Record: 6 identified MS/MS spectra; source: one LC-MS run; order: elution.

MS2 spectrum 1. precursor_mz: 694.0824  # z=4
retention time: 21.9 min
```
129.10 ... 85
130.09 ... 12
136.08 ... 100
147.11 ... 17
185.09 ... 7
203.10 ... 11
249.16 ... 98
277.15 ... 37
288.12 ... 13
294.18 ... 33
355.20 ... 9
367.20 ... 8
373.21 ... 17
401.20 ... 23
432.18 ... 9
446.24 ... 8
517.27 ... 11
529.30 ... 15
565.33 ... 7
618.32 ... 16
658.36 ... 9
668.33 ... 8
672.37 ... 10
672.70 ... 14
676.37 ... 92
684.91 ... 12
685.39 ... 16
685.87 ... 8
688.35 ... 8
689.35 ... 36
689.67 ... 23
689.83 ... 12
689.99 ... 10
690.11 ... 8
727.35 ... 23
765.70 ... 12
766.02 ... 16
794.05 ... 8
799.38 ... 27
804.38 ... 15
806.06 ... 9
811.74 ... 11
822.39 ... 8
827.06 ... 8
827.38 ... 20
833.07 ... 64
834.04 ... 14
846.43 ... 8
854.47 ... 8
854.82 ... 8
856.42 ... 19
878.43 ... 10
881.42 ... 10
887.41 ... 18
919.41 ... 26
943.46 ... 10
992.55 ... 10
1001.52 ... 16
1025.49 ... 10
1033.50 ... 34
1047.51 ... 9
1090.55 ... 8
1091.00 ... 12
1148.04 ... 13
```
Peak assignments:
m/z 147.11: y1 +K
m/z 446.24: y5
m/z 517.27: y6 +A
m/z 618.32: y7 +T
m/z 689.35: y8 +A
m/z 804.38: y9 +D
m/z 1047.51: y11 +KD
m/z 878.43: y16++
m/z 1033.50: y19++ +PNV
m/z 727.35: y20+++ +N
m/z 1148.04: y21++ +D
m/z 765.70: y21+++
m/z 799.38: y22+++ +T
m/z 833.07: y23+++ +T
m/z 887.41: y24+++ +Y
m/z 277.15: b2 +LY
m/z 919.41: b8
m/z 129.10: y1-H2O
m/z 130.09: y1-NH3
m/z 846.43: y16-CH4SO++
m/z 249.16: a2
m/z 689.83: p-NH3++++
m/z 185.09: internal TT-H2O
m/z 203.10: internal TT
m/z 288.12: internal DAT
m/z 136.08: Y immonium
First choice: LYTTDNPNVLRM(ox)EYKDDATAGNGAK
Estimated probability: 0.99
Precursor mass error: -0.7 ppm | Intensity explained: 57% | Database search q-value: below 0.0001

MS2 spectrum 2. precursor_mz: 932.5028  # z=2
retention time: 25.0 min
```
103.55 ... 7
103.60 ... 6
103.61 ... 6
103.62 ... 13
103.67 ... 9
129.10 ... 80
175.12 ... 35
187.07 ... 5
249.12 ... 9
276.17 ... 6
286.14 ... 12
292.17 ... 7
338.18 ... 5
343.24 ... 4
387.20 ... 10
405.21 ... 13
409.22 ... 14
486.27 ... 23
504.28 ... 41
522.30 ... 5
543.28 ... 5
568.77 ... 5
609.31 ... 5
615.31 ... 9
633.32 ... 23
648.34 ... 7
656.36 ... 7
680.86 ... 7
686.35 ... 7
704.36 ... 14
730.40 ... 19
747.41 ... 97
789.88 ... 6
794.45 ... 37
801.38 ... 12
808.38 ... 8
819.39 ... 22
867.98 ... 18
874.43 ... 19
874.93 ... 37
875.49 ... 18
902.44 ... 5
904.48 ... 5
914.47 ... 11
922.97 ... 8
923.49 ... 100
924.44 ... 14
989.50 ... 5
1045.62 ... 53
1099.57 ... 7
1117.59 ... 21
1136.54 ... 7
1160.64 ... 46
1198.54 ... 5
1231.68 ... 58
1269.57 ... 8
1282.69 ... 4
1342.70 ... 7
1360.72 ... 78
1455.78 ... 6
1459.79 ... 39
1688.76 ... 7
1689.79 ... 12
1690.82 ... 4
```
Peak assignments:
m/z 175.12: y1 +R
m/z 338.18: y2 +Y
m/z 409.22: y3 +A
m/z 522.30: y4 +I
m/z 747.41: y6 +PQ
m/z 1045.62: y9 +IGK
m/z 1160.64: y10 +D
m/z 1231.68: y11 +A
m/z 1360.72: y12 +E
m/z 680.86: y12++
m/z 1459.79: y13 +V
m/z 730.40: y13++
m/z 794.45: y14++ +K
m/z 867.98: y15++ +F
m/z 405.21: b3 +EFK
m/z 504.28: b4 +V
m/z 633.32: b5 +E
m/z 704.36: b6 +A
m/z 819.39: b7 +D
m/z 989.50: b9 +IG
m/z 1117.59: b10 +K
m/z 1342.70: b12 +PQ
m/z 1455.78: b13 +I
m/z 387.20: b3-H2O
m/z 486.27: b4-H2O
m/z 615.31: b5-H2O
m/z 686.35: b6-H2O
m/z 801.38: b7-H2O
m/z 914.47: b8-H2O
m/z 1099.57: b10-H2O
m/z 249.12: a2
m/z 923.49: p-H2O++
m/z 187.07: internal AD
m/z 276.17: internal FK
m/z 286.14: internal DIG
First choice: EFKVEADIGKPQIAYR
Estimated probability: 0.99
Precursor mass error: +1.1 ppm | Intensity explained: 73% | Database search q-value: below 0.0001

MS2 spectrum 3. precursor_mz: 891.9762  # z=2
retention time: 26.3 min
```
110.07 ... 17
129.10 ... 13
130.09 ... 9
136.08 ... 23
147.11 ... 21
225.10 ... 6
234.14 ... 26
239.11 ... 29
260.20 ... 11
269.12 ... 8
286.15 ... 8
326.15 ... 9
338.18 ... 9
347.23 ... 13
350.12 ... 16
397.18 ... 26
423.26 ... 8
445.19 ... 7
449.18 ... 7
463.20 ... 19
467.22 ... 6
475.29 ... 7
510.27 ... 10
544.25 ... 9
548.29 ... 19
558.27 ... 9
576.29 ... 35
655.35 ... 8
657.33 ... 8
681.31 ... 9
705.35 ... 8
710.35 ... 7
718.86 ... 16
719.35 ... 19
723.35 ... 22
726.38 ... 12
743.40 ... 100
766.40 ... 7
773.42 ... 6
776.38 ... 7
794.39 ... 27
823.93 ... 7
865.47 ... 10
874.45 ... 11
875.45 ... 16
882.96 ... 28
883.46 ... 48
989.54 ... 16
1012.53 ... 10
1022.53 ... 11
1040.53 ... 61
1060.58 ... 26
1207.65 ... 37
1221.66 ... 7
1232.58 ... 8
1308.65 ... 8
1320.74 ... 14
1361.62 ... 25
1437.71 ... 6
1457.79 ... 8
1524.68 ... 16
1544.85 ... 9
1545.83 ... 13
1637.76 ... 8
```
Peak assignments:
m/z 147.11: y1 +K
m/z 234.14: y2 +S
m/z 347.23: y3 +I
m/z 475.29: y4 +Q
m/z 743.40: y7 +PGN
m/z 989.54: y9 +VF
m/z 1060.58: y10 +A
m/z 1207.65: y11 +F
m/z 1320.74: y12 +L
m/z 1457.79: y13 +H
m/z 239.11: b2 +HT
m/z 326.15: b3 +S
m/z 463.20: b4 +H
m/z 576.29: b5 +L
m/z 723.35: b6 +F
m/z 794.39: b7 +A
m/z 1040.53: b9 +VF
m/z 1308.65: b12 +PGN
m/z 718.86: b13++ +Q
m/z 129.10: y1-H2O
m/z 130.09: y1-NH3
m/z 726.38: y7-NH3
m/z 445.19: b4-H2O
m/z 776.38: b7-H2O
m/z 875.45: b8-H2O
m/z 1022.53: b9-H2O
m/z 710.35: b13-NH3++
m/z 766.40: b14-H2O++
m/z 548.29: a5
m/z 1012.53: a9
m/z 882.96: p-H2O++
m/z 883.46: p-NH3++
m/z 225.10: internal SH
m/z 269.12: internal PGN
m/z 338.18: internal SHL
m/z 397.18: internal PGNQ
m/z 510.27: internal PGNQI
m/z 110.07: H immonium
m/z 719.35: b13++ M+1
First choice: HTSHLFAVFPGNQISK
Estimated probability: 0.90
Precursor mass error: +9.3 ppm | Intensity explained: 75% | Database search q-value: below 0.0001

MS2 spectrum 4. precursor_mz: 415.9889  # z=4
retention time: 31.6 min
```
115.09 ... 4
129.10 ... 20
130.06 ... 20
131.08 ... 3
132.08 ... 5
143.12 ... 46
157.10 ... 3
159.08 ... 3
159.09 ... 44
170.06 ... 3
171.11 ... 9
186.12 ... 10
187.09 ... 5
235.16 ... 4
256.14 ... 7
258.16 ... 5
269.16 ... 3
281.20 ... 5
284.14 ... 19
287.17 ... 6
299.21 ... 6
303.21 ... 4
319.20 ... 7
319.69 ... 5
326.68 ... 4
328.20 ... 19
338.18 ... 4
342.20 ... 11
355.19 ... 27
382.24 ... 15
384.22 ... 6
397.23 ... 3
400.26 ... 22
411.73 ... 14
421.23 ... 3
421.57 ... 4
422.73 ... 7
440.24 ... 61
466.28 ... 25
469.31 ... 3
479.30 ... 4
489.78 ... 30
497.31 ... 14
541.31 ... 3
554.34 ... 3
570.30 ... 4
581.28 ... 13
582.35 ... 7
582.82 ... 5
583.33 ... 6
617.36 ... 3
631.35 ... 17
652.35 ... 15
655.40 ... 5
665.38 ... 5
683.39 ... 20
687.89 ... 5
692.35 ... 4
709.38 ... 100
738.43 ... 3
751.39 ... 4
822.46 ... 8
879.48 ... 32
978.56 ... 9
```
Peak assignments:
m/z 303.21: y2 +RK
m/z 466.28: y3 +Y
m/z 652.35: y4 +W
m/z 326.68: y4++
m/z 709.38: y5 +G
m/z 355.19: y5++
m/z 822.46: y6 +I
m/z 411.73: y6++
m/z 879.48: y7 +G
m/z 440.24: y7++
m/z 978.56: y8 +V
m/z 489.78: y8++
m/z 582.82: y9++ +W
m/z 631.35: y10++ +P
m/z 421.23: y10+++
m/z 687.89: y11++ +L
m/z 159.08: b2 +TG
m/z 287.17: b3 +K
m/z 400.26: b4 +L
m/z 497.31: b5 +P
m/z 683.39: b6 +W
m/z 342.20: b6++
m/z 129.10: y1-H2O
m/z 692.35: y5-NH3
m/z 269.16: b3-H2O
m/z 382.24: b4-H2O
m/z 479.30: b5-H2O
m/z 665.38: b6-H2O
m/z 131.08: a2
m/z 469.31: a5
m/z 655.40: a6
m/z 143.12: internal GI-CO
m/z 157.10: internal VG
m/z 171.11: internal GI
m/z 186.12: internal GK
m/z 256.14: internal PW-CO
m/z 284.14: internal PW
m/z 299.21: internal GKL
m/z 397.23: internal LPW
m/z 159.09: W immonium
m/z 421.57: y10+++ M+1
First choice: TGKLPWVGIGWYRK
Estimated probability: 0.99
Precursor mass error: +0.9 ppm | Intensity explained: 82% | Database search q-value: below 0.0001

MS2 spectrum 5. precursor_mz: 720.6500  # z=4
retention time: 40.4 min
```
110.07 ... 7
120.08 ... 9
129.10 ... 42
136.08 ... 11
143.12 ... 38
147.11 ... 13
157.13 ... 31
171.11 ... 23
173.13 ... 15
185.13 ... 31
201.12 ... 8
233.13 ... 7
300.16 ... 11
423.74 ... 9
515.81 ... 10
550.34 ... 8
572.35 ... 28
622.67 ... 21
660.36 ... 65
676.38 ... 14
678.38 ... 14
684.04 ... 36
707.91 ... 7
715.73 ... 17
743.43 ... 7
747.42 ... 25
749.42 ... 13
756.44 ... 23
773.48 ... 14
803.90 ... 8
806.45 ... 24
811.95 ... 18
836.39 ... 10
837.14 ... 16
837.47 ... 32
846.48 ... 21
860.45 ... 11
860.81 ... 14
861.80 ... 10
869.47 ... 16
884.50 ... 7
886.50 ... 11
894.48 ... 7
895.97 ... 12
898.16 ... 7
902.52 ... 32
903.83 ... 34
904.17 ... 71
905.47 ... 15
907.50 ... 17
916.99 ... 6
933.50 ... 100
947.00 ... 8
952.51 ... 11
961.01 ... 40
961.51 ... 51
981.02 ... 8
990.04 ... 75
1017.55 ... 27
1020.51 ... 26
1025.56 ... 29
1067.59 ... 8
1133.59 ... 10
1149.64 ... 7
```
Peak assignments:
m/z 147.11: y1 +K
m/z 676.38: y6
m/z 747.42: y7 +A
m/z 846.48: y8 +V
m/z 423.74: y8++
m/z 572.35: y11++ +ALI
m/z 743.43: y14++ +REG
m/z 837.14: y24+++
m/z 860.81: y25+++ +A
m/z 903.83: y26+++ +E
m/z 171.11: b2 +AV
m/z 300.16: b3 +E
m/z 961.01: b19++
m/z 1017.55: b20++ +I
m/z 806.45: b24+++
m/z 129.10: y1-H2O
m/z 143.12: a2
m/z 837.47: y24+++ M+1
m/z 904.17: y26+++ M+1
m/z 961.51: b19++ M+1
First choice: AVEAPLRQLACNAGREGALIVANVKGMK
Estimated probability: 0.90
Precursor mass error: +2.6 ppm | Intensity explained: 40% | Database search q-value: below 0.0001

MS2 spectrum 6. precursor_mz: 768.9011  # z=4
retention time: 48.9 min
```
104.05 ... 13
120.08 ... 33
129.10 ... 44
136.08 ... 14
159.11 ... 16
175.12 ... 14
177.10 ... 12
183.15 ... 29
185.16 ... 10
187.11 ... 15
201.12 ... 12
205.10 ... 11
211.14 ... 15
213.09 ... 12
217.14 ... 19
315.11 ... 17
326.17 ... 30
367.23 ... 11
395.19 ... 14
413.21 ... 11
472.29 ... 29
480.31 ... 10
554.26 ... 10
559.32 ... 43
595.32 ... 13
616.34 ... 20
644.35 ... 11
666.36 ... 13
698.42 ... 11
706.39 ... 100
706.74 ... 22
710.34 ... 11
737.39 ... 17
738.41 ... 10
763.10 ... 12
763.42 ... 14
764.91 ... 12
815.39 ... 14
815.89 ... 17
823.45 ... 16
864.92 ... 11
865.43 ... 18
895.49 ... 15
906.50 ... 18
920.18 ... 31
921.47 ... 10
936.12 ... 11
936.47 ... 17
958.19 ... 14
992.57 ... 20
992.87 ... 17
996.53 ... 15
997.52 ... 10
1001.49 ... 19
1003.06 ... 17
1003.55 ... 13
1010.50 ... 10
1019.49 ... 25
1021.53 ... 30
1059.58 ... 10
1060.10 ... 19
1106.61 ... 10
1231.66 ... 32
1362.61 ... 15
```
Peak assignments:
m/z 175.12: y1 +R
m/z 472.29: y4 +PVT
m/z 559.32: y5 +S
m/z 706.39: y6 +F
m/z 906.50: y8 +SI
m/z 1021.53: y9 +D
m/z 1231.66: y11 +PI
m/z 616.34: y11++
m/z 205.10: b2 +GF
m/z 1019.49: b10
m/z 1362.61: b13 +PDM
m/z 815.39: b16++ +PIG
m/z 864.92: b17++ +V
m/z 921.47: b18++ +I
m/z 177.10: a2
m/z 326.17: internal PID
m/z 367.23: internal PIGV
m/z 413.21: internal PIDS
m/z 554.26: internal PDMPI
m/z 104.05: M immonium
m/z 120.08: F immonium
m/z 815.89: b16++ M+1
First choice: GFATGDENKVPDMPIGVIPIDSIFSPVTR
Estimated probability: 0.90
Precursor mass error: +3.7 ppm | Intensity explained: 44% | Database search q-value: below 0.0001

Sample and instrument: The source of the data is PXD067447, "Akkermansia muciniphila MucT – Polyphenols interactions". Origin (species): Akkermansia muciniphila ATCC BAA-835. Sample conditions: strain: MucT (ATCC BAA-835); material: cells; medium: basal medium; treatment: vehicle control; time: 21 h. enzyme=trypsin. Mass spectrometer Orbitrap Exploris 480, fragmentation HCD.